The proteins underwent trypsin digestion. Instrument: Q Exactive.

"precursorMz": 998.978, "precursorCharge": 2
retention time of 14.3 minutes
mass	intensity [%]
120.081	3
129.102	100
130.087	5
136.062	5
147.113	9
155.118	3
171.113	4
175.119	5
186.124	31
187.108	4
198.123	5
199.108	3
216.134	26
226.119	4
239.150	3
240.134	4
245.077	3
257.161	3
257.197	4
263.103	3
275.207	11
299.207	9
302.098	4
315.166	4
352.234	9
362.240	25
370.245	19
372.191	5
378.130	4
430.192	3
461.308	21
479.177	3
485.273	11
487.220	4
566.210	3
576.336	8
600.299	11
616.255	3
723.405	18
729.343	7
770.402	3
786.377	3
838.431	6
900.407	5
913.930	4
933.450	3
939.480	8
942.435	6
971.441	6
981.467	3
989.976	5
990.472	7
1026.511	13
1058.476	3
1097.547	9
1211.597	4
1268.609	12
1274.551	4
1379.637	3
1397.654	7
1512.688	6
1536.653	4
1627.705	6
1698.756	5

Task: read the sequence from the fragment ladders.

The precursor appears at m/z 998.978 with charge 2+; its neutral mass is 1995.941 Da.

y-ion ladder, read starting at the C-terminus, from H2O plus a proton (19.018):
y1 147.113: +128.095 = K
y2 275.207: +128.094 = K
y3 362.240: +87.033 = S
y4 461.308: +99.068 = V
y5 576.336: +115.028 = D
y6 723.405: +147.069 = F
y7 838.431: +115.026 = D
y8 939.480: +101.049 = T
y9 1026.511: +87.031 = S
y10 1097.547: +71.036 = A
y11 1211.597: +114.050 = N
y12 1268.609: +57.012 = G
y13 1397.654: +129.045 = E
y14 1512.688: +115.034 = D
y15 1627.705: +115.017 = D
y16 1698.756: +71.051 = A
End of the y ladder to MH+: 298.19 = a gap, not read here

b series, N-terminal end first, starting from the mass of a proton (1.007):
b2 171.113: +170.106 = possibly A + V, or G + L/I
b3 299.207: +128.094 = K
b4 370.245: +71.038 = A
b5 485.273: +115.028 = D
b6 600.299: +115.026 = D
b7 729.343: +129.044 = E
b9 900.407: +171.064 = possibly G + N
b10 971.441: +71.034 = A
b11 1058.476: +87.035 = S
b13 1274.551: +216.075 = possibly C + L/I, or D + T, or E + S
b15 1536.653: +262.102 = possibly D + F

Together the steps give [gap 170.106]KADDEGNASTDFDVSKK, with each open stretch written as its mass.

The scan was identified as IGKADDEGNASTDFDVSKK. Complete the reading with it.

IG accounts for the 170.106 gap (calc. 170.106).
Calculated mass 1995.939 Da; observed 1995.941 Da.

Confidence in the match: 99%
Marked peaks:
129.102: y_1-H2O
186.124: int(GK)
216.134: int(SK)
362.240: y_3
461.308: y_4
370.245: b_4
723.405: y_6
1026.511: y_9
1268.609: y_12
275.207: y_2
485.273: b_5
600.299: b_6
147.113: y_1
299.207: b_3
352.234: b_4-H2O
1097.547: y_10
576.336: y_5
939.480: y_8
990.472: prec-NH3++
1397.654: y_13
729.343: b_7
838.431: y_7
942.435: y_18++
1627.705: y_15
1512.688: y_14
971.441: b_10
372.191: int(GKAD)
198.123: int(SK-H2O)
1698.756: y_16
130.087: y_1-NH3
989.976: prec-H2O++
900.407: b_9
913.930: y_17++
1274.551: b_13
171.113: b_2
1536.653: b_15
187.108: int(VS)
1211.597: y_11
257.197: y_2-H2O
315.166: int(KAD)
378.130: int(DFD)
302.098: int(ADD)
479.177: int(TDFD)
120.081: F immonium
245.077: int(DE)
430.192: int(KADD)
1058.476: b_11
1379.637: y_13-H2O
263.103: int(DF)
257.161: int(GKA)